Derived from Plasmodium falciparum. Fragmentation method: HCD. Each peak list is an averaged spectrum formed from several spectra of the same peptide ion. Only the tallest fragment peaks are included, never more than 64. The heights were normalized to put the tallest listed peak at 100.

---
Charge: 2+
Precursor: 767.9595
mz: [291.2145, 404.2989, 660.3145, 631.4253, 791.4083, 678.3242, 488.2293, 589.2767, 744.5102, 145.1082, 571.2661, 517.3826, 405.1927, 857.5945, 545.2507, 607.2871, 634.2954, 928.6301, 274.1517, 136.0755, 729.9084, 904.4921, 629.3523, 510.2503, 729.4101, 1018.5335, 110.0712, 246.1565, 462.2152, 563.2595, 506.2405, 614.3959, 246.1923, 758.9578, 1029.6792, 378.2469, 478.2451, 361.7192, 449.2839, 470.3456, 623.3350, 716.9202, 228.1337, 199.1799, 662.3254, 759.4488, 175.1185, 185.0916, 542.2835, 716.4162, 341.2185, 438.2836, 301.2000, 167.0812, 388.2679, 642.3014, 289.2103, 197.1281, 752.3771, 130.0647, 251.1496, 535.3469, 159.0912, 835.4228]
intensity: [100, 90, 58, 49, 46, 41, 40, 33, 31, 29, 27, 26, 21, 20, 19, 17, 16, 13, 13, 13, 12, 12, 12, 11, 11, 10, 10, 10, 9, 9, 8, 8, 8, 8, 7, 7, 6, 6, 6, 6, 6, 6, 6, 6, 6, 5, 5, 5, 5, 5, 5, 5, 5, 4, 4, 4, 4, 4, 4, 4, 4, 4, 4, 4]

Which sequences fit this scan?
(+144.10)-EMTTALLNIIK(+144.10)
Match confidence: 99%
Also possible: none

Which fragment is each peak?
145.1082 [tag ion], 228.1337 [internal LN], 246.1565 [a1], 274.1517 [b1], 291.2145 [y1], 341.2185 [internal LLN], 404.2989 [y2], 405.1927 [b2], 478.2451 [a3], 488.2293 [b3-18], 506.2405 [b3], 517.3826 [y3], 589.2767 [b4-18], 607.2871 [b4], 614.3959 [y4-17], 631.4253 [y4], 660.3145 [b5-18], 678.3242 [b5], 744.5102 [y5], 758.9578 [parent-18^2], 759.4488 [parent-17^2], 791.4083 [b6], 857.5945 [y6], 904.4921 [b7], 928.6301 [y7], 1018.5335 [b8], 1029.6792 [y8]